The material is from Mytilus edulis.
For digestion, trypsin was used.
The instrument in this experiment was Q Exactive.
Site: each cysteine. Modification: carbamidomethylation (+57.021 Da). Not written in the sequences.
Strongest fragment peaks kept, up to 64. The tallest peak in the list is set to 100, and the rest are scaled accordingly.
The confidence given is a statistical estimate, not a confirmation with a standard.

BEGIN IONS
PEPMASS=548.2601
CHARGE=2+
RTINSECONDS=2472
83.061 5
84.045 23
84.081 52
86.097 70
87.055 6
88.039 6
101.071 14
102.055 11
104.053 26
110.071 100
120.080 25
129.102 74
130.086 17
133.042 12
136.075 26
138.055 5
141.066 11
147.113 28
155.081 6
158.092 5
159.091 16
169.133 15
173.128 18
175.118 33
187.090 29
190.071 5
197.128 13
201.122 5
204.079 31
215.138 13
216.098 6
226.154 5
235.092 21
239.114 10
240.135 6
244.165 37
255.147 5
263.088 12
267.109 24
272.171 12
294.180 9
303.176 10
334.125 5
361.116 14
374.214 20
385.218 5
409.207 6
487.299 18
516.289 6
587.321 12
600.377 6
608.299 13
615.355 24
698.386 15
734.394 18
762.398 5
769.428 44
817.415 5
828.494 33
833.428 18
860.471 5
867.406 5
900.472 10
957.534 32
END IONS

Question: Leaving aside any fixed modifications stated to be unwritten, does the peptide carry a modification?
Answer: Yes: oxidation on M4.

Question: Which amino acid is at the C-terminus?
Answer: Arginine, written R.

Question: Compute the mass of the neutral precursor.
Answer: Using (m/z − 1.00728) × 2, the mass is 1094.506 Da.

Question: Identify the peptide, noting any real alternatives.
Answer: MMAM(+15.99)QIAGAR (99%)

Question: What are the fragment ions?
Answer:
- y1 +R, 175.118
- y3 +GA, 303.176
- y4 +A, 374.214
- y5 +I, 487.299
- y6 +Q, 615.355
- y7 +M(+15.99), 762.398
- y8 +A, 833.428
- b2 +MM, 263.088
- b3 +A, 334.125
- y1-NH3, 158.092
- y8-CH4SO, 769.428
- y9-CH4SO, 900.472
- a2, 235.092
- Q-NH3 immonium, 84.045
- L/I immonium, 86.097
- Q immonium, 101.071
- M immonium, 104.053